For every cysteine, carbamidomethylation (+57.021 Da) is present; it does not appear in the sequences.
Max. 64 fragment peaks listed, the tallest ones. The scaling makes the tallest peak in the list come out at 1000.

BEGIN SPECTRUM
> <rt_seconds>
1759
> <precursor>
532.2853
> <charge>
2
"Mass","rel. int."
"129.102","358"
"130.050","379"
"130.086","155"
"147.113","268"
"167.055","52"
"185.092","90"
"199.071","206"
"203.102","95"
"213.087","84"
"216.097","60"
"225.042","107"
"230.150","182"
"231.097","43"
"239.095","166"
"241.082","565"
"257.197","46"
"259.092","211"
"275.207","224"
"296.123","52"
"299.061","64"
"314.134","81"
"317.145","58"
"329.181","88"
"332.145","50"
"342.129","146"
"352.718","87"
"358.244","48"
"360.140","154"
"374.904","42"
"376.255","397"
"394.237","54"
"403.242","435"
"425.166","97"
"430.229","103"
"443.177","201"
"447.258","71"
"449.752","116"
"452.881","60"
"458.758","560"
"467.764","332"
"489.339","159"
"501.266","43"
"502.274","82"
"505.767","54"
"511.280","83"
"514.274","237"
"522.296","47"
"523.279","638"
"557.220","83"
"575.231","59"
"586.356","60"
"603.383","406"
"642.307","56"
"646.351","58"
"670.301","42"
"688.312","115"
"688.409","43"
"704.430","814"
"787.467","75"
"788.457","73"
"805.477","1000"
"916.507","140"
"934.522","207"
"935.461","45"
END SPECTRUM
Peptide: (+42.01)-SETTNITKK, probability 0.99
Modified residues: acetylation on the N-terminus; Elemental formula: C44H78N12O18; Calculated mass: 1062.5557 Da; Mass error: +0.3 ppm; Backbone bonds with an ion: 8 of 8; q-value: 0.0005; Measured neutral mass: 1062.556 Da; Residues the ladder does not order: none
Peak labels:
129.10 y1-H2O
130.05 b1
130.09 y1-NH3
147.11 y1
185.09 internal TT-H2O
203.10 internal TT
216.10 internal TN
230.15 internal TK
231.10 a2
241.08 b2-H2O
257.20 y2-H2O
259.09 b2
275.21 y2
317.15 internal TTN
329.18 internal TNI
332.15 a3
342.13 b3-H2O
352.72 y6++
358.24 y3-H2O
360.14 b3
376.26 y3
394.24 y7-H2O++
403.24 y7++
430.23 internal TTNI
443.18 b4-H2O
458.76 y8-H2O++
467.76 y8++
489.34 y4
523.28 parent-H2O++
557.22 b5-H2O
575.23 b5
586.36 y5-NH3
603.38 y5
670.30 b6-H2O
688.31 b6
704.43 y6
787.47 y7-H2O
788.46 y7-NH3
805.48 y7
916.51 y8-H2O
934.52 y8

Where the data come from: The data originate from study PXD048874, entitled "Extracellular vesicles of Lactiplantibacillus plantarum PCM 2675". The protease used was trypsin. Spectra were acquired on Q Exactive HF.